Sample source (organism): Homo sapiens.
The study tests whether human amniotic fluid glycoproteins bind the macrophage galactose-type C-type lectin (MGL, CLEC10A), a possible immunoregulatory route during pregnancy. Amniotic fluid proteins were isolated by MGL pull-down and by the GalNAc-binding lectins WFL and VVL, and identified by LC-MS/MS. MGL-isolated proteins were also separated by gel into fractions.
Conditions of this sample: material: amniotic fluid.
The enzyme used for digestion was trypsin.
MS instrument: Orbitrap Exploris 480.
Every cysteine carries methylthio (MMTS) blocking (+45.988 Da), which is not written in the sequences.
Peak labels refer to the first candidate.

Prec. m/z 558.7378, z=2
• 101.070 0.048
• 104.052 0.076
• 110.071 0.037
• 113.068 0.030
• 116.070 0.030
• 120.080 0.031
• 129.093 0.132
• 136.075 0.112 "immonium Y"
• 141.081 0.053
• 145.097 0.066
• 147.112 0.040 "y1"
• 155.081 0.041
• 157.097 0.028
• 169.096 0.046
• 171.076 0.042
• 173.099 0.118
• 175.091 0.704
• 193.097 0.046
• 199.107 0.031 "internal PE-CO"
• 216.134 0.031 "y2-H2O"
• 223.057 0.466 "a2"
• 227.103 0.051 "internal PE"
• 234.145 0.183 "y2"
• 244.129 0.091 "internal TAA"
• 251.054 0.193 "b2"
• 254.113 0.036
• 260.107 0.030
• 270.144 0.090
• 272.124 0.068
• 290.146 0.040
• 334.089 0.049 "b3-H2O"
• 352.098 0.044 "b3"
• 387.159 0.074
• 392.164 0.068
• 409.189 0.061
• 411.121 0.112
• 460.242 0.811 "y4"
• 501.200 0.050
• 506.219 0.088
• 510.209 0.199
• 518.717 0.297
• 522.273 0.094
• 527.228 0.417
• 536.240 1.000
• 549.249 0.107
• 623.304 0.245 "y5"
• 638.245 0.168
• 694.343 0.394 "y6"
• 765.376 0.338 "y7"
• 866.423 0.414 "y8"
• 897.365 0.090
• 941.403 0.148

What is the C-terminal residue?
K, that is, lysine.

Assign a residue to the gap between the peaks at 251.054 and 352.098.
Subtraction gives 101.044, which matches the residue mass of threonine (T) (101.048).

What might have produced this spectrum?
TCTAAYPESK
Estimated probability: 99%

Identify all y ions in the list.
y1, y2, y4, y5, y6, y7 and y8.

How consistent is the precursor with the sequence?
With a calculated m/z of 558.7386, the error comes to -1.5 ppm.

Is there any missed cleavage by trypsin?
No missed cleavages.

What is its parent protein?
Immunoglobulin heavy constant alpha 1 (IGHA1, P01876), residues 203 to 212.